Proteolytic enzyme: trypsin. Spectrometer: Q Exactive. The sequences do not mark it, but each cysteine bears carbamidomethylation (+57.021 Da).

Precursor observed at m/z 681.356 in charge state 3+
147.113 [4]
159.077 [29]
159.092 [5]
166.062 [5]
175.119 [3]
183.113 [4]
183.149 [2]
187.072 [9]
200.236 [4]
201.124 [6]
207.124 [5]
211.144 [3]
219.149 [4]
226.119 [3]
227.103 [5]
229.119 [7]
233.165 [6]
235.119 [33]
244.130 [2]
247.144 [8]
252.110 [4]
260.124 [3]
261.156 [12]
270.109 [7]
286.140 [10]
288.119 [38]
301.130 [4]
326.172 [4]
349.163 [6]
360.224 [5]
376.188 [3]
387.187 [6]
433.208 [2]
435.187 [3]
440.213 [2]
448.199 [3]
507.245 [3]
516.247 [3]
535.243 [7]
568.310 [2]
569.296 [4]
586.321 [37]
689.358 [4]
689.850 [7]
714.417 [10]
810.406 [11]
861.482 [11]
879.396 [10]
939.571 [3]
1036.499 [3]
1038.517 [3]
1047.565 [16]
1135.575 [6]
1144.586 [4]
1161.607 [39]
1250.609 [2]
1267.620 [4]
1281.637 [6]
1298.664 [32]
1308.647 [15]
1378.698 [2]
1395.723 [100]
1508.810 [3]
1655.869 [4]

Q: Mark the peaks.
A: 147.113: y1, 261.156: y2, 360.224: y3, 586.321: y5, 714.417: y6, 861.482: y7, 1047.565: y8, 1161.607: y9, 1298.664: y10, 1395.723: y11, 1508.810: y12, 1655.869: y13, 159.077: b2, 288.119: b3, 387.187: b4, 244.130: y2-17, 568.310: y5-18, 569.296: y5-17, 1144.586: y9-17, 1281.637: y10-17, 1378.698: y11-17, 689.358: y11-18^2, 689.850: y11-17^2, 270.109: b3-18, 516.247: b5-18, 260.124: a3, 183.149: internal IP-28, 187.072: internal GE, 201.124: internal EV-28, 207.124: internal PH-28, 211.144: internal IP, 219.149: internal VF-28, 227.103: internal PE, 229.119: internal EV, 235.119: internal PH, 247.144: internal VF, 252.110: internal HN, 286.140: internal GEV, 301.130: internal NW, 326.172: internal PEV, 349.163: internal PHN, 376.188: internal EVF, 433.208: internal GEVF, 440.213: internal PEVN, 448.199: internal NWF, 535.243: internal PHNW, 810.406: internal PHNWFK, 159.092: imm W

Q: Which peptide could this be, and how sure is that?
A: TGEVFIPHNWFKPEVNK (99%)

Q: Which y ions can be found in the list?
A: y1, y2, y3, y5, y6, y7, y8, y9, y10, y11, y12 and y13.

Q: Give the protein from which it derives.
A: DUF2846 domain-containing protein (FUT82_07675, A0A0B7GV89, Treponema phagedenis), residues 71 to 87.